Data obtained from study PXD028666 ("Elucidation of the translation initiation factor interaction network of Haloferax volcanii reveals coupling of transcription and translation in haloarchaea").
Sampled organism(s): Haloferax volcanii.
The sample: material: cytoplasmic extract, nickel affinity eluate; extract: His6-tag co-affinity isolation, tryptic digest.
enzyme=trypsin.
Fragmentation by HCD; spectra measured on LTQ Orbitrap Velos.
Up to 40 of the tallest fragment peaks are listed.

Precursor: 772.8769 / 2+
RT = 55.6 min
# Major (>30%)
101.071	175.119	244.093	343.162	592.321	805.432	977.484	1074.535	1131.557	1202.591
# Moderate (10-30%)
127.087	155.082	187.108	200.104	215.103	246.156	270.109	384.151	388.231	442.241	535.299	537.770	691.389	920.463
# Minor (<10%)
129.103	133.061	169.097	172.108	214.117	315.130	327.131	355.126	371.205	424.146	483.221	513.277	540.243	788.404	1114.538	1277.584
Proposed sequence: VDQAGPGDNVGFNVR
Match confidence: confident
Runners-up: nothing close
Modifications: none | Formula: C65H101N21O23 | Precursor error: +0.9 ppm | Matched intensity: 90% | Backbone bonds with an ion: 12 of 14 | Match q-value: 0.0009 | Neutral mass: 1543.739 Da
Marked peaks: 101.07 (imm. Q), 127.09 (GP-28 internal), 155.08 (GP internal), 172.11 (QA-28 internal), 175.12 (y_1), 187.11 (a_2), 200.10 (QA internal), 214.12 (NV internal), 215.10 (b_2), 244.09 (DQ internal), 270.11 (PGD internal), 315.13 (DQA internal), 327.13 (GPGD internal), 343.16 (b_3), 371.21 (y_3-17), 384.15 (PGDN internal), 388.23 (y_3), 483.22 (PGDNV internal), 535.30 (y_4), 537.77 (y_10^2), 540.24 (PGDNVG internal), 592.32 (y_5), 691.39 (y_6), 788.40 (y_7-17), 805.43 (y_7), 920.46 (y_8), 977.48 (y_9), 1074.54 (y_10), 1114.54 (y_11-17), 1131.56 (y_11), 1202.59 (y_12)